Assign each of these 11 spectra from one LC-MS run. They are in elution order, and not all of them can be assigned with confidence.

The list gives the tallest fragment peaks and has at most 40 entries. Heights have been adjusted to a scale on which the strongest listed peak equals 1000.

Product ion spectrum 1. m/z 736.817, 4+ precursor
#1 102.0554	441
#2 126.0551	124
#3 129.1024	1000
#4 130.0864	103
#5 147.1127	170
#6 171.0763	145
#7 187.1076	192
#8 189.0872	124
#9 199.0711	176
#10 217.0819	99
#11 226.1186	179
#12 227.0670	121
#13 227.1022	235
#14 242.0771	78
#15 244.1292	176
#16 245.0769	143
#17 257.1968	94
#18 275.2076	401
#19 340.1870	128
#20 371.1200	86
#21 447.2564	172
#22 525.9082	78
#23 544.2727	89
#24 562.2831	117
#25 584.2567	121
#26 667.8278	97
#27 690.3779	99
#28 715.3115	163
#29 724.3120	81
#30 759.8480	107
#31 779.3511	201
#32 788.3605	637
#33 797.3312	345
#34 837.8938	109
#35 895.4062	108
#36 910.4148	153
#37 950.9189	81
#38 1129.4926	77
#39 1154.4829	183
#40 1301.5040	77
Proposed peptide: not identified

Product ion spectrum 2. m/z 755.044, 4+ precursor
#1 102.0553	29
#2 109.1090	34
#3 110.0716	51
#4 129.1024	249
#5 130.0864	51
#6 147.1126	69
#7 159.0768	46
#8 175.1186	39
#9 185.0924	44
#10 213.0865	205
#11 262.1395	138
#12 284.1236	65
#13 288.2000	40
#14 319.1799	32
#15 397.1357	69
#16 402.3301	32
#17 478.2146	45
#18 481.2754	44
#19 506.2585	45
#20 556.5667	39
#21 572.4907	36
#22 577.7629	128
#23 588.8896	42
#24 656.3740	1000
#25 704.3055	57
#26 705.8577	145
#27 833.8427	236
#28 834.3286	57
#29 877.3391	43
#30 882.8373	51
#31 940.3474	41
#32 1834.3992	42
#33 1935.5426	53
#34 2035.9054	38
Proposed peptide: KKGLNGC[+57.0215]DS[+79.9663]PDPDADDSVGHS[+79.9663]PESEDK picked at isotope +1
P(correct): 0.75
Alternative assignments: KKGLNGC[+57.0215]DS[+79.9663]PDPDADDS[+79.9663]VGHSPESEDK picked at isotope +1 (confidence 0.15)
The peaks do not settle the modification site.
Fragment matches for the leading candidate:
102.0553,imm E
110.0716,imm H
129.1024,b2++
130.0864,y1-NH3
147.1126,y1
262.1395,y2
284.1236,int PDA
478.2146,y4
577.7629,b11-H3PO4++
588.8896,y16+++
704.3055,y6
833.8427,y16-H3PO4++
882.8373,y16++
940.3474,y17++

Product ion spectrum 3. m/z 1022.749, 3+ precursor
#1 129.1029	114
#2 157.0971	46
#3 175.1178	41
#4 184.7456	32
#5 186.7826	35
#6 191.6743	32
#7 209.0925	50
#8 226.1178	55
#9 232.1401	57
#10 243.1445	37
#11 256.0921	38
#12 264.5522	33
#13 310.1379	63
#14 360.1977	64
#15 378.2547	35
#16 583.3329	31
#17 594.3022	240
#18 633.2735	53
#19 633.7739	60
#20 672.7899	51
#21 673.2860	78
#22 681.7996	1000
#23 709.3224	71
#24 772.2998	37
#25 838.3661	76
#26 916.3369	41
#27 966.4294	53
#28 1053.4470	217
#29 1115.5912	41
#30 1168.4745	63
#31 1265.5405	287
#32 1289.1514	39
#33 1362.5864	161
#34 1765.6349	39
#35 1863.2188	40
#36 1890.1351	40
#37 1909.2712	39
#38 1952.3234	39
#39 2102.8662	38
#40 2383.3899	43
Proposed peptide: NKGTSDSSSGNVSEGES[+79.9663]PPDSQEDSFQGR picked at isotope +1
P(correct): 0.30
Alternative assignments: NKGTSDSSSGNVS[+79.9663]EGESPPDSQEDSFQGR picked at isotope +1 (confidence 0.15); NKGTSDSS[+79.9663]SGNVSEGESPPDSQEDSFQGR picked at isotope +1 (confidence 0.10); NKGTSDSSS[+79.9663]GNVSEGESPPDSQEDSFQGR picked at isotope +1 (confidence 0.10)
The peaks do not settle the modification site.
Fragment matches for the leading candidate:
175.1178,y1
226.1178,b2-NH3
232.1401,y2
243.1445,b2
310.1379,int PPD
360.1977,y3
594.3022,y5
633.2735,y11++
633.7739,y11++ M+1
672.7899,y12-H2O++
673.2860,b7-NH3
681.7996,y12++
709.3224,y6
838.3661,y7
966.4294,y8
1053.4470,y9
1168.4745,y10
1265.5405,y11
1362.5864,y12

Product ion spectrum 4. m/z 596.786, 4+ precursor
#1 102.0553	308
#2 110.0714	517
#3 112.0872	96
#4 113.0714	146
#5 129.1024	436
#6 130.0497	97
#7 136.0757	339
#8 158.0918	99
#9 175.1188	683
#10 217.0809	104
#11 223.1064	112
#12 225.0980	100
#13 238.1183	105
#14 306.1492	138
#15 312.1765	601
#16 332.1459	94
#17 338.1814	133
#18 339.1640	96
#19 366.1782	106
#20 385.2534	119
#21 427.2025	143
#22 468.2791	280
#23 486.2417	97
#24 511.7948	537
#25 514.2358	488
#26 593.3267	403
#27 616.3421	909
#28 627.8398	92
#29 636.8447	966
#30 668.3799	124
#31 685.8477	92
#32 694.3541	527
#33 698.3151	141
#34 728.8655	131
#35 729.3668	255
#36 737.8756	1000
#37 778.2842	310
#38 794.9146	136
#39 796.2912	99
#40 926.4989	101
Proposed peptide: NSRSS[+79.9663]PSLSDSYSHLSGRPIR picked at isotope +1
P(correct): 0.35
Alternative assignments: NSRS[+79.9663]SPSLSDSYSHLSGRPIR picked at isotope +1 (confidence 0.35); NS[+79.9663]RSSPSLSDSYSHLSGRPIR picked at isotope +1 (confidence 0.25)
The peaks do not settle the modification site.
Fragment matches for the leading candidate:
110.0714,imm H
112.0872,imm R-NH3
136.0757,imm Y
158.0918,y1-NH3
175.1188,y1
225.0980,int SH
306.1492,b6-H3PO4++
338.1814,int SHL
385.2534,y3
427.2025,b4-H2O
468.2791,y8++
511.7948,y9++
514.2358,b5-H3PO4
593.3267,y10++
627.8398,y11-H2O++
636.8447,y11++
668.3799,y6-NH3
685.8477,y12-NH3++
694.3541,y12++
698.3151,b7-H3PO4
728.8655,y13-H2O++
729.3668,y13-NH3++
737.8756,y13++
778.2842,b7-H2O
796.2912,b7

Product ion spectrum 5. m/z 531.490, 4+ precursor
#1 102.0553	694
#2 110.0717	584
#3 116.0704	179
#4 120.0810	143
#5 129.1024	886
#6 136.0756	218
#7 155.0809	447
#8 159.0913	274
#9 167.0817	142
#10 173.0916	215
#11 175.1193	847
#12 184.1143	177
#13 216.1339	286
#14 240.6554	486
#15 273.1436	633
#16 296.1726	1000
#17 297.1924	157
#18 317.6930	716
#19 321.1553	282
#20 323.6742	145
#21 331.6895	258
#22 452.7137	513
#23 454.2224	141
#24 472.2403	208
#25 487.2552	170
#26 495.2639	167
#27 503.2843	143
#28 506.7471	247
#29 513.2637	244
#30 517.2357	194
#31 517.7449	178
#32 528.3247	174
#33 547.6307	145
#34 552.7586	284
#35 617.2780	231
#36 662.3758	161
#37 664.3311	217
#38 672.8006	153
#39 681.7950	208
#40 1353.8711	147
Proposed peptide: HRTLT[+79.9663]AEEAEEEWERR picked at isotope +1
P(correct): 0.55
Alternative assignments: HRT[+79.9663]LTAEEAEEEWERR picked at isotope +1 (confidence 0.40)
The peaks do not settle the modification site.
Fragment matches for the leading candidate:
102.0553,imm E
110.0717,imm H
159.0913,imm W
175.1193,y1
296.1726,b5-H3PO4++
323.6742,y4++
331.6895,b6-H3PO4++
452.7137,y6++
506.7471,parent-H3PO4++++
517.2357,y7++
552.7586,y8++
617.2780,y9++
662.3758,b6-H3PO4
672.8006,y10-H2O++
681.7950,y10++

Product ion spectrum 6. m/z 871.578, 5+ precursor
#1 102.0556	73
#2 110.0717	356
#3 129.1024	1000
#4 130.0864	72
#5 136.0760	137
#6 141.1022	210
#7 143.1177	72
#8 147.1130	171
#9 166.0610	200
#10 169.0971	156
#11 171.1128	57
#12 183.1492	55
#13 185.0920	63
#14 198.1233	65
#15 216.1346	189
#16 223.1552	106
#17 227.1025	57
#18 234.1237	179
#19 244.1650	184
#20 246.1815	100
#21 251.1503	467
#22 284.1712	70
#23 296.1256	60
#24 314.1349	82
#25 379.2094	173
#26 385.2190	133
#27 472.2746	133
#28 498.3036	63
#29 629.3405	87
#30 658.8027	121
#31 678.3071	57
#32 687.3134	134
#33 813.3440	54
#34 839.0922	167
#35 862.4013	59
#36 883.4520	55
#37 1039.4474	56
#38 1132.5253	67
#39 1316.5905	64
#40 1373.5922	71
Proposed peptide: SKPAPSESAGYGIPLKDGDEKT[+79.9663]DEEAEGPYS[+79.9663]DNEMLTHK picked at isotope +1
P(correct): 0.25
Alternative assignments: SKPAPS[+79.9663]ESAGYGIPLKDGDEKTDEEAEGPYS[+79.9663]DNEMLTHK picked at isotope +1 (confidence 0.15); SKPAPSES[+79.9663]AGYGIPLKDGDEKTDEEAEGPYS[+79.9663]DNEMLTHK picked at isotope +1 (confidence 0.10); SKPAPSESAGY[+79.9663]GIPLKDGDEKTDEEAEGPYS[+79.9663]DNEMLTHK picked at isotope +1 (confidence 0.05)
The peaks do not settle the modification site.
Fragment matches for the leading candidate:
102.0556,imm E
110.0717,imm H
129.1024,y1-H2O
130.0864,y1-NH3
136.0760,imm Y
147.1130,y1
198.1233,b2-H2O
216.1346,b2
284.1712,y2
296.1256,int PSE-H2O
314.1349,int PSE
385.2190,y3
498.3036,y4
629.3405,y5
658.8027,y11-H3PO4++
687.3134,y12-H3PO4++
1132.5253,b12
1316.5905,y11-H3PO4

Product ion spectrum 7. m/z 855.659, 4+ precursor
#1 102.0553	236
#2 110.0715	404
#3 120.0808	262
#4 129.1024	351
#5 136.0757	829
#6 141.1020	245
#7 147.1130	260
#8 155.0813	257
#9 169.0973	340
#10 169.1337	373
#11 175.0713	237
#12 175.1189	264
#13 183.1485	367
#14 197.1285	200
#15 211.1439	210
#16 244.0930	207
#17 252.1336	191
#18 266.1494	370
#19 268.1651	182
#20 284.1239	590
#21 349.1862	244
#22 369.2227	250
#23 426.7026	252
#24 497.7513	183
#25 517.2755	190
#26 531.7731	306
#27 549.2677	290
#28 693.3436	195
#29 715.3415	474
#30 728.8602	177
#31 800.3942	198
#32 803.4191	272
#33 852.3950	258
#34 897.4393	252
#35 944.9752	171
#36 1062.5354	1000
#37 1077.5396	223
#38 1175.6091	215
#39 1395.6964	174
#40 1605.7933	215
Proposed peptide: SSSSSAAAST[+79.9663]PPPGPPAPADPLGYLPLHGGYQYK picked at isotope +1
P(correct): 0.35
Alternative assignments: SSS[+79.9663]SSAAASTPPPGPPAPADPLGYLPLHGGYQYK picked at isotope +1 (confidence 0.15); SSSSSAAAS[+79.9663]TPPPGPPAPADPLGYLPLHGGYQYK picked at isotope +1 (confidence 0.15); SSSSS[+79.9663]AAASTPPPGPPAPADPLGYLPLHGGYQYK picked at isotope +1 (confidence 0.10)
The peaks do not settle the modification site.
Fragment matches for the leading candidate:
110.0715,imm H
129.1024,y1-H2O
136.0757,imm Y
141.1020,int PA-CO
147.1130,y1
155.0813,int PG
169.0973,int PA
175.0713,b2
183.1485,int PL-CO
211.1439,int PL
244.0930,b3-H2O
252.1336,int PPG
266.1494,int PPA
268.1651,int PLG
284.1239,int PAD
349.1862,int PPPG
426.7026,y7++
517.2755,int PPGPPA
531.7731,y9++
549.2677,int PPAPAD
715.3415,y6
803.4191,y14++
852.3950,y7
944.9752,y17++
1062.5354,y9
1077.5396,y20++
1175.6091,y10
1395.6964,y12

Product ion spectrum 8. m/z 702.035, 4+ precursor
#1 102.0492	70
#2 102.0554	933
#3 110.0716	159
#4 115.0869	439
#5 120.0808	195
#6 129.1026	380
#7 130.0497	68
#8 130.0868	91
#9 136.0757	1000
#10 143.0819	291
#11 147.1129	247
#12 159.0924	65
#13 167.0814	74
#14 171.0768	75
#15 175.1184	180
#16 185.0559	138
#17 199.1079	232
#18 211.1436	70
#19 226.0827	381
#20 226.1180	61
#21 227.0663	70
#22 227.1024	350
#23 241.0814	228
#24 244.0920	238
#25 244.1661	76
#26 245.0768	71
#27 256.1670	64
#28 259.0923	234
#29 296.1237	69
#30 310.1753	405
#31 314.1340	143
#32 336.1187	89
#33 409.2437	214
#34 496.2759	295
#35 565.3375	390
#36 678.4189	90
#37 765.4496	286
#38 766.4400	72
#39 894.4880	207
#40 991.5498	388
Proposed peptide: AAYGDLS[+79.9663]S[+79.9663]EEEEENEPESLGVVYK picked at isotope +1
P(correct): 0.60
Alternative assignments: AAY[+79.9663]GDLS[+79.9663]SEEEEENEPESLGVVYK picked at isotope +1 (confidence 0.15); AAY[+79.9663]GDLSS[+79.9663]EEEEENEPESLGVVYK picked at isotope +1 (confidence 0.15)
The peaks do not settle the modification site.
Fragment matches for the leading candidate:
102.0554,imm E
115.0869,a2
129.1026,y1-H2O
130.0868,y1-NH3
136.0757,imm Y
143.0819,b2
147.1129,y1
199.1079,int EP-CO
226.0827,int EN-H2O
227.1024,int EP
241.0814,int EE-H2O
244.0920,int EN
256.1670,int GVV
259.0923,int EE
296.1237,int PES-H2O
310.1753,y2
314.1340,int PES
336.1187,int YGD
409.2437,y3
496.2759,y9++
565.3375,y5
678.4189,y6
765.4496,y7
894.4880,y8
991.5498,y9

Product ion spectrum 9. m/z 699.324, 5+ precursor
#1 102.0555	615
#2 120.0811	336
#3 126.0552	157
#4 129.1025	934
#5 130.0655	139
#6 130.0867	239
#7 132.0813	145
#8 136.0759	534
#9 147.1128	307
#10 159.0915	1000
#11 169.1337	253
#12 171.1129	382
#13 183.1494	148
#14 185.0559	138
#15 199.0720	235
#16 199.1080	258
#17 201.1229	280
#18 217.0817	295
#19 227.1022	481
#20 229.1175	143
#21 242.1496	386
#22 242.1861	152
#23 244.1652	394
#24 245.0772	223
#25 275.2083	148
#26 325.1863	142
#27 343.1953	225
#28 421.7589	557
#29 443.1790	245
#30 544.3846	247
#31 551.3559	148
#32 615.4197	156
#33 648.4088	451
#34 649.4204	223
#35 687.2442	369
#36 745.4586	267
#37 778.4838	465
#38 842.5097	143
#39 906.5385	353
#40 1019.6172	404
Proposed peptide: LGATPETDEDLAWDS[+79.9663]DNDSSSSVLQYAGVLKK picked at isotope +1
P(correct): 0.25
Alternative assignments: LGATPETDEDLAWDSDNDS[+79.9663]SSSVLQYAGVLKK picked at isotope +1 (confidence 0.15); LGATPET[+79.9663]DEDLAWDSDNDSSSSVLQYAGVLKK picked at isotope +1 (confidence 0.10); LGATPETDEDLAWDSDNDSS[+79.9663]SSVLQYAGVLKK picked at isotope +1 (confidence 0.10)
The peaks do not settle the modification site.
Fragment matches for the leading candidate:
102.0555,imm E
129.1025,y1-H2O
130.0867,y1-NH3
136.0759,imm Y
147.1128,y1
159.0915,imm W
171.1129,b2
242.1496,b3
275.2083,y2
325.1863,b4-H2O
343.1953,b4
443.1790,int PETD
544.3846,y5
615.4197,y6
687.2442,int PETDED
778.4838,y7
906.5385,y8
1019.6172,y9

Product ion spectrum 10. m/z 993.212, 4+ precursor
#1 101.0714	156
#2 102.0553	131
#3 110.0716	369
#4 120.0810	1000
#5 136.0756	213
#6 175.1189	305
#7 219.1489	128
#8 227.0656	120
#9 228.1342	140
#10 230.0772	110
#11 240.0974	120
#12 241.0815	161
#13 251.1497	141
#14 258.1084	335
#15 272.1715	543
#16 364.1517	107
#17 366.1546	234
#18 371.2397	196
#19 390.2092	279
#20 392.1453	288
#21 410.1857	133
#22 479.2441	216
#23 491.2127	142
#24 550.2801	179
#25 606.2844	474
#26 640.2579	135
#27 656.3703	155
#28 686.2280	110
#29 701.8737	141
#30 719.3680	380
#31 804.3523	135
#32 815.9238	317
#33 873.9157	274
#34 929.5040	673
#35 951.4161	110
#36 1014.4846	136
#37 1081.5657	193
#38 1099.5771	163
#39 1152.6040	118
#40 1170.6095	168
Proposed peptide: LGDNGEAFFVQETDNDQEVIPMHLATS[+79.9663]PILSEGASR picked at isotope +2
P(correct): 0.75
Alternative assignments: LGDNGEAFFVQETDNDQEVIPMHLAT[+79.9663]SPILSEGASR picked at isotope +2 (confidence 0.05)
The peaks do not settle the modification site.
Fragment matches for the leading candidate:
101.0714,imm Q
102.0553,imm E
110.0716,imm H
120.0810,imm F
175.1189,y1
228.1342,int VQ
230.0772,int DN
240.0974,int QE-H2O
251.1497,int HL
258.1084,int QE
390.2092,y4
479.2441,int IPMH
550.2801,int PMHLA
606.2844,y6
640.2579,b7-NH3
719.3680,y7
804.3523,b8
873.9157,y16++
929.5040,y9
951.4161,b9
1099.5771,y11-H3PO4
1170.6095,y12-H3PO4

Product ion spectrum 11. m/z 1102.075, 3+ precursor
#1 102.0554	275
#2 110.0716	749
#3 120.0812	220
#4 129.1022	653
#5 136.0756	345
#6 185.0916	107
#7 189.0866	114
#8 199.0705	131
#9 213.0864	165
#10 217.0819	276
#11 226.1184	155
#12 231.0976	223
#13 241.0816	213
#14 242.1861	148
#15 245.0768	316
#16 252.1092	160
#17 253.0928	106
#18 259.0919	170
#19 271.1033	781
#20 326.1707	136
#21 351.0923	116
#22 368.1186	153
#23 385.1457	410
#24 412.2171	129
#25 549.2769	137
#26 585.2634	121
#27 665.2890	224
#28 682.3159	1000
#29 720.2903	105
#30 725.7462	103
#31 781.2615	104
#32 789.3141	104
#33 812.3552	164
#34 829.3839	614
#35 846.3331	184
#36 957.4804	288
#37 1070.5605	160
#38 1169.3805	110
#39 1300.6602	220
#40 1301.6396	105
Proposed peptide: DTYS[+79.9663]DRSGS[+79.9663]S[+79.9663]S[+79.9663]PDSEITELKFPSINHD
P(correct): 0.35
Alternative assignments: DTYSDRS[+79.9663]GS[+79.9663]S[+79.9663]S[+79.9663]PDSEITELKFPSINHD (confidence 0.15); DTYSDRSGS[+79.9663]S[+79.9663]S[+79.9663]PDS[+79.9663]EITELKFPSINHD (confidence 0.15); DT[+79.9663]YSDRSGS[+79.9663]S[+79.9663]S[+79.9663]PDSEITELKFPSINHD (confidence 0.05)
The peaks do not settle the modification site.
Fragment matches for the leading candidate:
102.0554,imm E
110.0716,imm H
120.0812,imm F
136.0756,imm Y
185.0916,int PS
189.0866,a2
199.0705,b2-H2O
213.0864,int PD
217.0819,b2
231.0976,int TE
242.1861,int LK
252.1092,int NH
253.0928,y2-H2O
271.1033,y2
368.1186,y3-NH3
385.1457,y3
412.2171,int PSIN
549.2769,int PSINH
585.2634,y5
665.2890,y6-NH3
682.3159,y6
720.2903,b6-H3PO4
812.3552,y7-NH3
829.3839,y7
957.4804,y8
1070.5605,y9
1300.6602,y11

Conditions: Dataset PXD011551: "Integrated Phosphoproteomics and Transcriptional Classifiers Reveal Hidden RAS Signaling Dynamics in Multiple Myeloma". Sample organism: Homo sapiens. Sample details: health: multiple myeloma; strain: MM.1S; extract: phosphopeptide enrichment (Fe3+-IMAC). enzyme=trypsin. These are HCD spectra acquired on Q Exactive Plus.